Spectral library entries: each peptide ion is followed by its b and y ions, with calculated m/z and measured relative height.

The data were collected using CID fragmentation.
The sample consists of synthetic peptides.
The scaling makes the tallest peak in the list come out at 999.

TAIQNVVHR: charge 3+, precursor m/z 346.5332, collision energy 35
173.092 120 b2
175.119 10 y1
286.176 10 b3
312.178 50 y2
376.712 80 y6^2
411.246 90 y3
433.254 999 y7^2
468.772 130 y8^2
528.278 30 b5
624.358 20 y5

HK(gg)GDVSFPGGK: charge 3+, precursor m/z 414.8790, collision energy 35
179.608 110 y4^2
204.134 10 y2
253.142 90 y5^2
261.156 70 y3
276.630 100 b4^2
296.658 70 y6^2
326.164 330 b5^2
346.192 180 y7^2
358.208 999 y4
369.680 230 b6^2
380.204 30 b2
403.706 70 y8^2
437.226 10 b3
443.214 280 b7^2
491.741 50 b8^2
505.277 350 y5
548.762 20 b10^2
552.253 160 b4
553.285 60 y10^2
592.309 490 y6
651.321 120 b5
691.377 50 y7
738.353 50 b6
885.421 40 b7

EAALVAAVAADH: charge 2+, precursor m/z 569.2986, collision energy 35
201.087 20 b2
271.104 110 y2
272.124 70 b3
327.664 20 y7^2
342.141 250 y3
385.208 250 b4
413.178 390 y4
433.740 20 y9^2
469.259 30 y10^2
484.277 350 b5
504.777 10 y11^2
512.246 300 y5
555.314 150 b6
583.283 340 y6
626.351 150 b7
654.321 999 y7
725.419 180 b8
753.389 579 y8
796.456 230 b9
866.473 110 y9
867.493 80 b10
937.510 70 y10
982.520 30 b11

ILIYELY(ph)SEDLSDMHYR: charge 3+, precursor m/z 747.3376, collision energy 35
227.175 50 b2
303.644 10 y4^2
338.182 20 y2
340.259 50 b3
361.158 10 y5^2
404.674 30 y6^2
461.216 30 y7^2
475.241 40 y3
503.323 40 b4
518.729 60 y8^2
583.251 40 y9^2
606.282 40 y4
626.767 110 y10^2
632.365 60 b5
721.309 210 y5
804.824 190 y12^2
808.341 60 y6
869.345 160 y13^2
921.425 30 y7
950.877 939 y14^2
951.915 160 b15^2
988.479 10 b7
1007.419 999 y15^2
1033.447 30 b16^2
1036.452 20 y8
1063.961 40 y16^2
1075.511 20 b8
1252.526 20 y10
1319.581 10 b10

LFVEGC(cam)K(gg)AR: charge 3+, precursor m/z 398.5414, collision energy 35
246.156 30 y2
261.160 180 b2
360.228 50 b3
417.698 40 y6^2
467.232 999 y7^2
474.734 10 b7^2
488.294 20 y3
489.271 20 b4
540.766 240 y8^2
705.346 40 y5
706.323 10 b6

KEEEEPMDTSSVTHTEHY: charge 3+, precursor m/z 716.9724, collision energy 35
319.140 143 y2
343.648 143 y5^2
394.172 71 y6^2
443.706 71 y7^2
487.222 71 y8^2
516.230 214 b4
530.738 285 y9^2
545.224 143 b9^2
549.230 285 y4
581.262 428 y10^2
588.740 71 b10^2
638.776 143 y11^2
645.273 428 b5
681.790 214 b12^2
686.289 357 y5
704.296 214 y12^2
732.314 71 b13^2
752.822 500 y13^2
787.337 856 y6
800.843 214 b14^2
817.344 143 y14^2
851.367 143 b15^2
873.366 214 b7
881.865 143 y15^2
886.405 285 y7
915.889 714 b16^2
946.386 500 y16^2
973.437 285 y8
984.418 428 b17^2
988.393 428 b8
1010.907 999 y17^2
1060.469 285 y9
1089.440 71 b9
1161.517 143 y10
1263.505 71 b11

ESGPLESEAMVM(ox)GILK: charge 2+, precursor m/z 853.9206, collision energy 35
260.197 60 y2
373.281 20 y3
430.302 110 y4
439.746 30 y8^2
484.240 40 b5
577.338 300 y5
612.304 40 y11^2
613.283 140 b6
668.846 10 y12^2
676.406 260 y6
700.315 40 b7
717.373 260 y13^2
745.883 390 y14^2
789.399 140 y15^2
807.447 280 y7
829.357 90 b8
878.484 340 y8
900.395 40 b9
1007.526 240 y9
1031.435 90 b10
1094.558 999 y10
1130.503 60 b11
1223.601 300 y11
1277.539 40 b12
1334.560 10 b13
1336.685 20 y12
1433.738 20 y13
1447.644 80 b14
1560.728 60 b15

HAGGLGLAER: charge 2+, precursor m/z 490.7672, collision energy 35
175.119 40 y1
209.103 440 b2
266.125 20 b3
323.146 20 b4
375.199 30 y3
436.230 80 b5
545.304 140 y5
606.336 30 b7
658.388 30 y6
677.373 20 b8
715.410 120 y7
772.431 999 y8
806.416 60 b9
843.468 360 y9

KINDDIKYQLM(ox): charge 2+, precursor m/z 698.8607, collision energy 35
242.186 70 b2
279.137 338 y2
356.229 70 b3
406.223 42 y6^2
407.196 113 y3
414.235 28 b7^2
463.736 56 y7^2
471.256 506 b4
495.766 56 b8^2
521.250 28 y8^2
559.796 141 b9^2
570.259 380 y4
578.271 42 y9^2
586.283 605 b5
616.338 999 b10^2
634.813 436 y10^2
811.438 732 y6
827.462 492 b7
926.465 802 y7
990.525 464 b8
1041.492 211 y8
1118.584 506 b9
1155.535 676 y9
1231.668 281 b10
1268.619 380 y10